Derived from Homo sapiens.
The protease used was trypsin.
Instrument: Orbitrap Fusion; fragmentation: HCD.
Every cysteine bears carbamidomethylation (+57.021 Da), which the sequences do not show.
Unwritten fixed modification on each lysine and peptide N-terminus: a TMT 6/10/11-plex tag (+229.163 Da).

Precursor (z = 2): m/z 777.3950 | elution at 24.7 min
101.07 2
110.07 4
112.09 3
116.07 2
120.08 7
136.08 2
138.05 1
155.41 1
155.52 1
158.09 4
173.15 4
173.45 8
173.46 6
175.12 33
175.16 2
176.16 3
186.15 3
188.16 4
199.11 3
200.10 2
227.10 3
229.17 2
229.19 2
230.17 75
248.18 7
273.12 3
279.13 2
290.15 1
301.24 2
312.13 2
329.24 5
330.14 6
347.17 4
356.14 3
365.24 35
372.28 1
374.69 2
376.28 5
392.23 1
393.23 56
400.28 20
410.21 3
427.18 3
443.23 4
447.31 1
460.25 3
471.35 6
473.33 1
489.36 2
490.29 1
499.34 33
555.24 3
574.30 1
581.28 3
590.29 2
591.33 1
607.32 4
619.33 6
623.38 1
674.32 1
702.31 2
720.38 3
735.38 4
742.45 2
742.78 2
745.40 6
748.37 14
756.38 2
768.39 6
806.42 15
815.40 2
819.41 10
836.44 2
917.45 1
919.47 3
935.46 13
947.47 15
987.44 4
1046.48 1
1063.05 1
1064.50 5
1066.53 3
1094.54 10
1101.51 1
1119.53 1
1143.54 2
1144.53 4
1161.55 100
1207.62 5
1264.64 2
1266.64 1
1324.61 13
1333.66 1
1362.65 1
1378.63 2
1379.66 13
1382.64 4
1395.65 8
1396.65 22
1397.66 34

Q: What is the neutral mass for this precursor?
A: 1552.775 Da, the result of (m/z minus 1.00728) times 2.

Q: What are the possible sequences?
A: YPEEAQFLGDR
Estimated probability: 99%
Close rivals: none

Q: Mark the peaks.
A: Imm-Q (101.07) | Imm-R-NH3 (112.09) | Imm-F (120.08) | Imm-Y (136.08) | y1-NH3+ (158.09) | y1+ (175.12) | int(PE-CO) (199.11) | int(AQ) (200.10) | int(PE) (227.10) | tag ion (230.17) | y2-NH3+ (273.12) | y2+ (290.15) | y3-NH3+ (330.14) | y3+ (347.17) | int(PEE) (356.14) | a1+ (365.24) | b1+ (393.23) | int(PEEA) (427.18) | y4-NH3+ (443.23) | y4+ (460.25) | b2+ (490.29) | int(PEEAQ) (555.24) | y10++ (581.28) | y5-NH3+ (590.29) | a3+ (591.33) | y5+ (607.32) | b3+ (619.33) | int(PEEAQF) (702.31) | a4+ (720.38) | y6+ (735.38) | b4+ (748.37) | precursor-H2O++ (768.39) | y7+ (806.42) | b5+ (819.41) | y8-H2O+ (917.45) | a6+ (919.47) | y8+ (935.46) | b6+ (947.47) | y9-H2O+ (1046.48) | y9+ (1064.50) | b7+ (1094.54) | y10-H2O+ (1143.54) | y10-NH3+ (1144.53) | y10+ (1161.55) | b8+ (1207.62) | b9+ (1264.64) | b10-NH3+ (1362.65) | b10+ (1379.66)

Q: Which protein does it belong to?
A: Adenylate kinase 9 (AK9, Q5TCS8), residues 1129 to 1139.

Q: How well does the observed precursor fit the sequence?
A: The calculated m/z equals 777.3935; accordingly, the error equals +1.9 ppm.

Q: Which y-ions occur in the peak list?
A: y1, y2, y3, y4, y5, y6, y7, y8, y9 and y10.

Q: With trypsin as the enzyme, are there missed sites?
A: None were missed.